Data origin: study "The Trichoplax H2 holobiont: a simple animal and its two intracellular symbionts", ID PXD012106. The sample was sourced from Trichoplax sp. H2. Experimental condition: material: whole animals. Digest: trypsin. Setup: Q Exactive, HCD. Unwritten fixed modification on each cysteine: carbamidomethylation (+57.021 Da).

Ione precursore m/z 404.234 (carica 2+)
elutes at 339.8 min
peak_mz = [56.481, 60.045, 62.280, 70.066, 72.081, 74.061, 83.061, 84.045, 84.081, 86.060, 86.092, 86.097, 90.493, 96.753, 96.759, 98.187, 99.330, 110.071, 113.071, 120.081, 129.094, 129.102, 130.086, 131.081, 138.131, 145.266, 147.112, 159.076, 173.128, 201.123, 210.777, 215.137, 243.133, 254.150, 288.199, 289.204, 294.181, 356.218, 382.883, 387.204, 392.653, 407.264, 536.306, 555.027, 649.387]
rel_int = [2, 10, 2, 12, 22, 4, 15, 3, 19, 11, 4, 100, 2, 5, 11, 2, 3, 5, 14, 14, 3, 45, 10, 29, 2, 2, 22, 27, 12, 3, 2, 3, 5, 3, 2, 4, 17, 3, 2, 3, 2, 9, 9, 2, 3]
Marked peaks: y1 147.112, y2 294.181, y3 407.264, y4 536.306, y5 649.387, b2 159.076, y1-H2O 129.102, y1-NH3 130.086, b3-H2O 254.150, a2 131.081, SI-CO internal 173.128, SI internal 201.123, IE-CO internal 215.137, IE internal 243.133, IEL internal 356.218, imm. S 60.045, imm. E-H2O 84.045, imm. K-NH3 84.081, imm. L/I 86.097, imm. F 120.081
Interpretation: ASIELFK, 99%
Modifications: none | Chemical formula: C38H62N8O11 | Intensity explained: 71% | Cleavages seen: 5 of 6 | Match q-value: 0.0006 | Protein: aldehyde dehydrogenase (NAD(+)) (TRIADDRAFT_35608, B3RRD4) | Order not shown by the fragments: A1-S2